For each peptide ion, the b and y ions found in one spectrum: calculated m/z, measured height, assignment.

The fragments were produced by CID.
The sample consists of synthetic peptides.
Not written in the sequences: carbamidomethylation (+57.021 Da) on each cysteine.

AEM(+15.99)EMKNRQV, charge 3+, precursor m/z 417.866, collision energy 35
201.087	137	b2
246.145	1	y2
258.648	10	y4^2
322.696	28	y5^2
348.122	18	b3
368.654	7	b6^2
388.216	228	y6^2
402.246	49	y3
452.737	76	y7^2
477.165	41	b4
503.726	21	b8^2
516.289	46	y4
526.255	999	y8^2
567.755	46	b9^2
590.776	233	y9^2
608.205	13	b5
644.384	4	y5
736.300	3	b6
775.424	3	y6
850.343	1	b7
904.467	1	y7

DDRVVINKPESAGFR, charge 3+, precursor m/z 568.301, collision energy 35
175.119	6	y1
190.108	1	y3^2
194.085	1	b3^2
231.061	4	b2
269.143	1	y5^2
293.153	2	b5^2
322.187	8	y2
349.695	2	b6^2
379.209	42	y3
382.190	307	y7^2
387.162	28	b3
406.717	2	b7^2
446.238	57	y8^2
450.246	49	y4
486.231	114	b4
503.259	25	y9^2
519.291	58	b9^2
537.278	251	y5
559.801	43	y10^2
583.812	41	b10^2
585.299	216	b5
609.336	24	y11^2
627.328	6	b11^2
658.870	30	y12^2
666.321	138	y6
691.357	4	b13^2
698.383	338	b6
736.920	7	y13^2
763.373	999	y7
794.434	3	y14^2
812.426	264	b7
891.468	19	y8
940.521	230	b8
1005.511	12	y9
1037.574	1	b9
1118.595	1	y10

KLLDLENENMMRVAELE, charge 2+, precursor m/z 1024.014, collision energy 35
355.270	27	b3
390.187	4	y3
461.224	6	y4
470.297	136	b4
478.258	2	b8^2
535.280	4	b9^2
560.293	15	y5
583.381	60	b5
611.284	4	y10^2
666.320	10	b11^2
668.305	7	y11^2
712.424	96	b6
716.394	177	y6
732.827	5	y12^2
744.371	119	b12^2
789.369	8	y13^2
793.905	94	b13^2
826.467	47	b7
829.424	322	b14^2
847.434	156	y7
893.945	798	b15^2
903.424	21	y15^2
950.487	999	b16^2
955.509	94	b8
959.966	65	y16^2
978.475	121	y8
1069.552	44	b9
1092.518	230	y9
1200.593	64	b10
1221.560	116	y10
1331.633	80	b11
1335.603	322	y11
1464.646	192	y12
1487.734	75	b12
1577.730	342	y13
1586.803	36	b13
1657.840	34	b14
1692.757	128	y14
1786.883	14	b15
1805.841	100	y15
1899.967	1	b16
1918.925	35	y16

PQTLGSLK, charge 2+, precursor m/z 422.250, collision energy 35
147.113	48	y1
202.629	1	y4^2
226.119	304	b2
259.171	2	y5^2
260.197	19	y2
327.166	71	b3
347.229	16	y3
373.724	9	y7^2
404.250	142	y4
440.250	14	b4
497.272	8	b5
517.334	106	y5
584.304	22	b6
618.382	999	y6
697.388	26	b7
746.441	215	y7

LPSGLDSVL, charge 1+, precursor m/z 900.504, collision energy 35
298.176	19	b3
318.202	1	y3
355.198	109	b4
433.229	2	y4
468.282	107	b5
546.313	8	y5
583.309	384	b6
603.335	16	y6
670.341	124	b7
690.367	29	y7
769.409	999	b8
787.420	235	y8

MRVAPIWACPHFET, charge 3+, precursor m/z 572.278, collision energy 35
194.112	1	b3^2
229.631	18	b4^2
249.108	35	y2
267.121	20	y4^2
278.157	62	b5^2
288.149	11	b2
315.648	33	y5^2
334.699	33	b6^2
387.217	29	b3
395.663	155	y6^2
396.177	155	y3
427.739	596	b7^2
431.182	255	y7^2
458.254	87	b4
463.257	815	b8^2
524.221	439	y8^2
533.235	153	y4
543.273	999	b9^2
555.307	309	b5
580.763	9	y9^2
629.290	51	y10^2
630.288	520	y5
660.329	59	b11^2
668.391	416	b6
714.342	19	y12^2
733.863	47	b12^2
790.319	482	y6
792.393	96	y13^2
798.384	708	b13^2
854.471	164	b7
861.356	236	y7
925.508	79	b8
1047.435	56	y8
1085.538	13	b9
1160.519	1	y9

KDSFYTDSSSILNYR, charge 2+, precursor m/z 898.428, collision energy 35
331.161	31	b3
338.182	63	y2
426.732	5	y7^2
429.187	1	b7^2
452.225	140	y3
470.248	1	y8^2
478.230	48	b4
565.309	307	y4
578.286	12	y10^2
616.278	3	b11^2
641.293	111	b5
678.393	144	y5
733.352	10	y12^2
742.341	89	b6
765.425	215	y6
811.373	10	b14^2
834.381	24	y14^2
852.457	270	y7
857.368	557	b7
939.489	999	y8
944.400	58	b8
1031.432	49	b9
1054.516	541	y9
1118.464	50	b10
1155.564	990	y10
1231.548	129	b11
1318.627	558	y11
1344.632	136	b12
1458.675	60	b13
1465.696	129	y12
1552.728	277	y13
1621.738	39	b14
1667.755	229	y14

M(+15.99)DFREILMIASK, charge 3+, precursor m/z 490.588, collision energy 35
147.113	18	y1
153.095	3	y3^2
209.637	15	y4^2
234.145	69	y2
263.070	49	b2
275.157	95	y5^2
283.623	12	b4^2
305.182	161	y3
331.699	134	y6^2
348.145	126	b5^2
388.241	24	y7^2
404.687	410	b6^2
410.138	34	b3
418.266	447	y4
461.229	460	b7^2
526.749	181	b8^2
530.813	76	y9^2
549.307	887	y5
566.239	19	b4
583.291	63	b9^2
604.347	341	y10^2
618.809	98	b10^2
661.860	93	y11^2
662.325	999	b11^2
662.391	999	y6
695.282	182	b5
775.475	23	y7
808.366	310	b6
904.517	16	y8
921.450	120	b7
1052.490	42	b8

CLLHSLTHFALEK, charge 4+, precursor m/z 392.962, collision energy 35
147.113	121	y1
195.123	13	y3^2
248.806	55	y6^3
262.636	160	b4^2
274.122	117	b2
276.155	32	y2
304.176	295	y5^2
306.152	109	b5^2
320.183	20	y8^3
321.501	51	b8^3
349.194	89	y9^3
362.694	25	b6^2
370.524	101	b9^3
372.706	81	y6^2
387.206	113	b3
389.239	6	y3
413.218	6	b7^2
423.229	199	y7^2
432.575	999	y11^3
460.277	359	y4
470.270	328	y12^3
474.911	148	b12^3
479.771	66	y8^2
481.747	240	b8^2
523.287	506	y9^2
524.265	130	b4
555.282	28	b9^2
590.800	115	b10^2
591.817	84	y10^2
607.345	120	y5
611.297	6	b5
647.342	142	b11^2
648.359	50	y11^2
704.901	2	y12^2
724.381	3	b6
744.404	5	y6
825.429	18	b7
845.452	4	y7
958.536	1	y8
1045.568	1	y9

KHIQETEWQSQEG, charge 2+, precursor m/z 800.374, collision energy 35
266.161	14	b2
333.140	20	y3
369.201	1	b6^2
379.245	52	b3
420.173	64	y4
433.722	2	b7^2
507.304	36	b4
526.762	4	b8^2
548.231	61	y5
590.791	75	b9^2
634.307	68	b10^2
636.346	82	b5
698.336	305	b11^2
734.310	135	y6
736.326	9	y12^2
737.394	85	b6
762.857	999	b12^2
863.353	25	y7
866.437	226	b7
964.401	47	y8
1052.516	259	b8
1093.443	35	y9
1180.575	402	b9
1221.502	64	y10
1267.607	100	b10
1334.586	30	y11
1395.665	18	b11
1471.645	11	y12

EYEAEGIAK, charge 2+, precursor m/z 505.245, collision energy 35
147.113	33	y1
218.150	494	y2
259.153	2	y5^2
293.113	41	b2
331.234	48	y3
359.193	70	y7^2
388.255	999	y4
422.156	18	b3
440.724	8	y8^2
493.193	6	b4
517.298	457	y5
588.335	517	y6
622.235	5	b5
679.257	1	b6
717.378	193	y7
792.341	25	b7
863.378	21	b8
880.441	3	y8

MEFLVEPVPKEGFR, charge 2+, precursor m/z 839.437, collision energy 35
261.090	51	b2
322.187	2	y2
379.209	43	y3
408.159	178	b3
465.264	22	y8^2
508.251	20	y4
521.243	130	b4
529.785	16	y9^2
579.319	38	y10^2
620.311	80	b5
635.861	96	y11^2
636.346	96	y5
650.336	40	b11^2
709.396	287	y12^2
733.399	270	y6
749.354	93	b6
752.381	3	b13^2
773.917	30	y13^2
832.468	19	y7
846.407	11	b7
929.520	999	y8
945.475	45	b8
1042.528	7	b9
1058.563	611	y9
1157.631	261	y10
1170.623	3	b10
1270.715	34	y11
1299.665	46	b11
1356.687	2	b12
1417.784	15	y12
1503.755	9	b13
1546.826	1	y13

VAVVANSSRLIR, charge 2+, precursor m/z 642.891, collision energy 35
270.181	379	b3
288.203	103	y2
366.230	50	y6^2
369.250	116	b4
401.287	175	y3
423.251	75	y7^2
440.287	160	b5
458.770	105	y8^2
499.293	40	b10^2
508.304	241	y9^2
554.330	171	b6
557.838	358	y10^2
593.357	223	y11^2
644.420	1	y5
728.394	30	b8
731.452	131	y6
845.495	156	y7
884.495	191	b9
916.532	229	y8
997.579	207	b10
1015.601	127	y9
1110.663	999	b11
1114.669	25	y10
1185.706	2	y11